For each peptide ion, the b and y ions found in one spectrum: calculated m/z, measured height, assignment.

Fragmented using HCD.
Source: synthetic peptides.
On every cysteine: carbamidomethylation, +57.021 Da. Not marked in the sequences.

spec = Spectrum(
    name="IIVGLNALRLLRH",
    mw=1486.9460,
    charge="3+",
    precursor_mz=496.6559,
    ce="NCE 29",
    data=[(156.0768,1,"y1+"),(227.1754,12,"b2+"),(312.1779,1,"y2+"),(326.2438,1,"b3+"),(383.2653,1,"b4+"),(404.2692,1,"y6++"),(425.2619,1,"y3+"),(439.7878,1,"y7++"),(496.8092,3,"y8++"),(538.3460,1,"y4+"),(553.3513,2,"y9++"),(581.8620,25,"y10++"),(610.3923,1,"b6+"),(631.3962,100,"y11++"),(666.9456,1,"b12++"),(687.9382,12,"y12++"),(950.6146,1,"b9+")]
)

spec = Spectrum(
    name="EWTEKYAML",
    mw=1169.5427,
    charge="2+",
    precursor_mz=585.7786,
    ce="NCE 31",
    data=[(132.1019,100,"y1+"),(263.1424,62,"y2+"),(316.1292,16,"b2+"),(334.1795,1,"y3+"),(417.1768,5,"b3+"),(428.2177,1,"y7++"),(497.2428,6,"y4+"),(520.2313,5,"b8++"),(521.2573,3,"y8++"),(546.2195,2,"b4+"),(625.3378,33,"y5+"),(674.3144,2,"b5+"),(754.3804,22,"y6+"),(837.3777,11,"b6+"),(855.4280,61,"y7+"),(908.4149,25,"b7+"),(1039.4553,6,"b8+")]
)

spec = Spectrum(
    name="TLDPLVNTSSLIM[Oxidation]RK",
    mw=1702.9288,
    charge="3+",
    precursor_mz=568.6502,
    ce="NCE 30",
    data=[(147.1128,1,"y1+"),(215.1390,43,"b2+"),(303.2139,2,"y2+"),(330.1660,19,"b3+"),(450.2493,3,"y3+"),(476.2682,1,"y8++"),(533.2897,10,"y9++"),(540.3028,1,"b5+"),(563.3334,4,"y4+"),(582.8239,22,"y10++"),(639.3659,13,"y11++"),(639.3712,13,"b6+"),(676.4174,2,"y5+"),(687.8923,100,"y12++"),(745.4058,72,"y13++"),(763.4495,7,"y6+"),(801.9478,2,"y14++"),(850.4815,9,"y7+"),(951.5292,7,"y8+"),(1065.5721,27,"y9+"),(1164.6405,10,"y10+"),(1277.7246,1,"y11+")]
)

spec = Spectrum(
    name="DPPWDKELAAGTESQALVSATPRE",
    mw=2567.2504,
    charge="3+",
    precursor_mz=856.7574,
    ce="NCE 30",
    data=[(148.0604,15,"y1+"),(213.0870,17,"b2+"),(401.2143,51,"y3+"),(496.2191,10,"b4+"),(502.2620,37,"y4+"),(573.2991,26,"y5+"),(590.7853,9,"b11++"),(660.3311,100,"y6+"),(759.3995,77,"y7+"),(813.3757,12,"b15++"),(848.8943,35,"b16++"),(872.4836,46,"y8+"),(943.5208,37,"y9+"),(981.4677,11,"b8+"),(1052.5048,14,"b9+"),(1123.5419,10,"b10+"),(1158.6113,18,"y11+"),(1180.5634,8,"b11+")]
)

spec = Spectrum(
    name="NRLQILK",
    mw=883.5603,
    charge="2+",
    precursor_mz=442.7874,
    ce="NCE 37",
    data=[(147.1128,41,"y1+"),(256.6506,15,"b4++"),(260.1969,17,"y2+"),(271.1513,11,"b2+"),(384.2354,17,"b3+"),(512.2939,100,"b4+"),(625.3780,58,"b5+"),(738.4621,11,"b6+")]
)

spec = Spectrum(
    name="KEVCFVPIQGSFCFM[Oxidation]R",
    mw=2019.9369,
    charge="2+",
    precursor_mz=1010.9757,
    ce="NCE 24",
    data=[(175.1190,2,"y1+"),(258.1448,2,"b2+"),(357.2133,9,"b3+"),(469.2228,2,"y3+"),(517.2439,4,"b4+"),(629.2534,2,"y4+"),(629.7890,1,"y10++"),(664.3123,14,"b5+"),(763.3807,86,"b6+"),(776.3218,1,"y5+"),(832.8727,1,"y13++"),(860.4335,2,"b7+"),(863.3539,2,"y6+"),(882.4069,3,"y14++"),(920.3753,9,"y7+"),(946.9282,2,"y15++"),(973.5176,6,"b8+"),(1048.4338,8,"y8+"),(1101.5762,5,"b9+"),(1158.5975,1,"b10+"),(1161.5179,2,"y9+"),(1245.6296,1,"b11+"),(1258.5707,100,"y10+"),(1357.6392,11,"y11+"),(1392.6980,1,"b12+"),(1504.7075,6,"y12+"),(1664.7382,5,"y13+"),(1699.7971,1,"b14+"),(1763.8066,2,"y14+")]
)

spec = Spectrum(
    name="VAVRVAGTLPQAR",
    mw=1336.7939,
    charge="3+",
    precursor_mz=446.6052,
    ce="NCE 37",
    data=[(171.1128,9,"b2+"),(175.1190,26,"y1+"),(236.1373,21,"y4++"),(246.1561,9,"y2+"),(270.1812,1,"b3+"),(327.2083,2,"b7++"),(374.2146,20,"y3+"),(426.2823,8,"b4+"),(471.2674,100,"y4+"),(525.3508,2,"b5+"),(534.8173,2,"y10++"),(584.3515,20,"y5+"),(596.3879,3,"b6+"),(619.8701,22,"y12++"),(653.4093,14,"b7+"),(685.3992,1,"y6+"),(742.4206,6,"y7+"),(754.4570,22,"b8+"),(813.4577,6,"y8+"),(867.5411,2,"b9+"),(912.5261,5,"y9+")]
)

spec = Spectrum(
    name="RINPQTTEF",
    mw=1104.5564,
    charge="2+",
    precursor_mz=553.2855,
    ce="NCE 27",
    data=[(166.0863,72,"y1+"),(241.1477,1,"b4++"),(270.1924,5,"b2+"),(295.1288,14,"y2+"),(305.1770,17,"b5++"),(355.7008,12,"b6++"),(384.2354,67,"b3+"),(396.1765,8,"y3+"),(406.2247,2,"b7++"),(470.7460,4,"b8++"),(481.2881,2,"b4+"),(497.2242,5,"y4+"),(609.3467,56,"b5+"),(710.3944,51,"b6+"),(722.3356,19,"y6+"),(811.4421,71,"b7+"),(836.3785,1,"y7+"),(940.4847,100,"b8+")]
)

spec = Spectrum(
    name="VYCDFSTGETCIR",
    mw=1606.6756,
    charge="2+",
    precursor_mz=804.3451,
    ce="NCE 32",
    data=[(175.1190,16,"y1+"),(263.1390,23,"b2+"),(288.2030,6,"y2+"),(448.2337,9,"y3+"),(538.1966,8,"b4+"),(549.2814,27,"y4+"),(673.2792,2,"y11++"),(678.3239,9,"y5+"),(685.2650,2,"b5+"),(735.3454,58,"y6+"),(836.3931,58,"y7+"),(923.4251,100,"y8+"),(1070.4935,60,"y9+"),(1185.5205,58,"y10+"),(1345.5511,50,"y11+"),(1508.6145,3,"y12+")]
)

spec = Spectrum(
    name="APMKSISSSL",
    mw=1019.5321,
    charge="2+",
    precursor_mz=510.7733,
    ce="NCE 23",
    data=[(132.1019,24,"y1+"),(169.0972,13,"b2+"),(219.1339,39,"y2+"),(300.1376,3,"b3+"),(306.1660,8,"y3+"),(358.1940,1,"b7++"),(393.1980,10,"y4+"),(401.7100,3,"b8++"),(426.7284,3,"y8++"),(428.2326,4,"b4+"),(445.2260,19,"b9++"),(475.2548,100,"y9++"),(506.2820,2,"y5+"),(515.2646,3,"b5+"),(593.3141,3,"y6+"),(628.3487,14,"b6+"),(715.3807,16,"b7+"),(721.4091,11,"y7+"),(802.4128,31,"b8+"),(852.4495,29,"y8+"),(889.4448,33,"b9+"),(949.5023,5,"y9+")]
)

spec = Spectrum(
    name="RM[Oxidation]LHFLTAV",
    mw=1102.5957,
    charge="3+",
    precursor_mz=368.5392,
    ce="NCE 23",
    data=[(118.0863,100,"y1+"),(189.1234,18,"y2+"),(277.6470,29,"b4++"),(351.1812,99,"b5++"),(407.7233,53,"b6++"),(458.2471,61,"b7++"),(493.7657,29,"b8++"),(554.2867,51,"b4+"),(701.3552,15,"b5+")]
)

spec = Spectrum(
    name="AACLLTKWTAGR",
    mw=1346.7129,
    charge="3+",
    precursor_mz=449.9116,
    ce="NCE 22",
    data=[(143.0815,14,"b2+"),(175.1190,2,"y1+"),(202.6162,1,"y4++"),(232.1404,2,"y2+"),(295.6559,2,"y5++"),(303.1122,11,"b3+"),(303.1775,10,"y3+"),(359.7034,5,"y6++"),(379.7151,1,"b7++"),(404.2252,14,"y4+"),(410.2272,14,"y7++"),(416.1962,3,"b4+"),(466.7693,26,"y8++"),(472.7548,1,"b8++"),(523.3113,35,"y9++"),(529.2803,3,"b5+"),(590.3045,22,"y5+"),(603.3266,100,"y10++"),(630.3279,4,"b6+"),(638.8452,26,"y11++"),(718.3995,2,"y6+"),(758.4229,1,"b7+"),(819.4471,3,"y7+"),(932.5312,1,"y8+"),(944.5023,1,"b8+")]
)